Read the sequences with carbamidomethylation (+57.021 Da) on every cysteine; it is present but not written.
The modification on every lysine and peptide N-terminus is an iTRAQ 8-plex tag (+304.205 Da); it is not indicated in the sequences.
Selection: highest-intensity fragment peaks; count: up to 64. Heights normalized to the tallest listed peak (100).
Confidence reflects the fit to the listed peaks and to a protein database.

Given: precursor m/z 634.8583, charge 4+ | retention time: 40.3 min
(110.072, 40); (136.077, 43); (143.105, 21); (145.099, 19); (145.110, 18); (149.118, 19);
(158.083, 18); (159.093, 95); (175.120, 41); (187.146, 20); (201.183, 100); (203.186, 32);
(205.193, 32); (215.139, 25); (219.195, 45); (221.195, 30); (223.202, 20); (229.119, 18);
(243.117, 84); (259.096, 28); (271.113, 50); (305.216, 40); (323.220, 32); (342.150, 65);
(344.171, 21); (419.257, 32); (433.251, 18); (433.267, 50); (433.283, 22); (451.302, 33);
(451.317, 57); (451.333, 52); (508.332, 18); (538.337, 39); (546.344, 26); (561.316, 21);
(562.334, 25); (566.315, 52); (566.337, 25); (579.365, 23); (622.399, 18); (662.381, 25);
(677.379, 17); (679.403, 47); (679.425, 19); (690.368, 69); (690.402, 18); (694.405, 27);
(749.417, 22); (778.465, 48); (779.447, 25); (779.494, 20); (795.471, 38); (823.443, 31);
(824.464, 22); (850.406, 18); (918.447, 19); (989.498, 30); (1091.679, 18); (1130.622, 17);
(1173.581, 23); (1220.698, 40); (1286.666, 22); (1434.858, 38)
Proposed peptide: QQEVEAITLELEELKR, 0.90
Mods: only the fixed ones
Formula: C97[13C]14H190N28[15N]2O36
Precursor error: -12.9 ppm
Bonds covered: 5 of 15
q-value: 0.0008
Protein match: Structural maintenance of chromosomes protein (SMC2, A0ABI7WPC4)
Location: 816-831
Taxon: Felis catus
Ion assignments:
m/z 175.120: y1
m/z 305.216: whole tag
m/z 433.267: b1
m/z 546.344: y6 2+
m/z 662.381: a3
m/z 690.368: b3
m/z 1091.679: y6
m/z 1434.858: y9

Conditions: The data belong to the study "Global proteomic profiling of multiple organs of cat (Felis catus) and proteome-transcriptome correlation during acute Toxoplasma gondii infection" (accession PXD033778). Sample from Felis catus. Conditions of this sample: time: 7 days post-infection. Digestion was done with trypsin. Source instrument: TripleTOF 5600.